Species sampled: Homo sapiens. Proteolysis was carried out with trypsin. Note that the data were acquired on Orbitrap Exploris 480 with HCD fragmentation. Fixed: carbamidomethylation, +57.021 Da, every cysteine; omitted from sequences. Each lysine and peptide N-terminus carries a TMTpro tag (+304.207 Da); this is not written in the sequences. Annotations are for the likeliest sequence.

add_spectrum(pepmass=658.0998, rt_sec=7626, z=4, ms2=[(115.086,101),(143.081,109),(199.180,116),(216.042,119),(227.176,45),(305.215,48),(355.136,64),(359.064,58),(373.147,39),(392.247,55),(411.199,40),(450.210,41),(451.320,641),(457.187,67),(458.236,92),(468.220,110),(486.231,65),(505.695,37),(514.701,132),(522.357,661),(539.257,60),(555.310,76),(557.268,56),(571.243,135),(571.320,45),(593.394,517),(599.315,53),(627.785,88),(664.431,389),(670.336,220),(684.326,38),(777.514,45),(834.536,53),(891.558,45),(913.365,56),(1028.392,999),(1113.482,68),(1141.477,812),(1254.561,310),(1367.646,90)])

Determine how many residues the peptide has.
A total of 20 residues.

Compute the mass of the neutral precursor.
Mass (neutral) 2628.370 Da, computed as (m/z − 1.00728) × 4.

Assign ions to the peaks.
mz,ion
115.086,int. AA-CO
143.081,int. AA
199.180,int. LI-CO
216.042,imm. Y(ph)
227.176,int. LI
305.215,whole tag
359.064,int. DY[+79.9663]
392.247,b1
451.320,y1
522.357,y2
555.310,b2
593.394,y3
664.431,y4
670.336,b3
777.514,y5
834.536,y6
891.558,y7
913.365,b4
1028.392,b5
1113.482,a6
1141.477,b6
1254.561,b7
1367.646,b8

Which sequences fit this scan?
  SYDY[+79.9663]DLIIIGGGSGGLAAAK 0.99